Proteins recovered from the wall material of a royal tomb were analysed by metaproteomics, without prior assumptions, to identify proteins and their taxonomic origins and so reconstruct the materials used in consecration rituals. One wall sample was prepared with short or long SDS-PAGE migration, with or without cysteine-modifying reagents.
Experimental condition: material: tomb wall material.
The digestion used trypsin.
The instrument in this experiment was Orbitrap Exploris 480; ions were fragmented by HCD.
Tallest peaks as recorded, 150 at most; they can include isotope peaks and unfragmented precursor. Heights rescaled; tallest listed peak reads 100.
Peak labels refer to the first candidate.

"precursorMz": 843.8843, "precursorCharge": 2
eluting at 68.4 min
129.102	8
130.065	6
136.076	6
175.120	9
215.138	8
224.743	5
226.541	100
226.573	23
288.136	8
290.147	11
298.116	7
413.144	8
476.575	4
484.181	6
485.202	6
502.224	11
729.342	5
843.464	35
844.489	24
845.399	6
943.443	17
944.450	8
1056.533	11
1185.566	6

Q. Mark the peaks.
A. y(1) = 175.120, a(2) = 288.136, y(2) = 290.147, b(2)-H2O = 298.116, b(3)-H2O = 413.144, b(4)-H2O = 484.181, y(4)-NH3 = 485.202, y(4) = 502.224, y(6) = 729.342, y(8) = 943.443, y(8) isotope = 944.450, y(9) = 1056.533, y(10) = 1185.566

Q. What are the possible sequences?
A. {"EWDAEIVDQVPDDR": "99%"}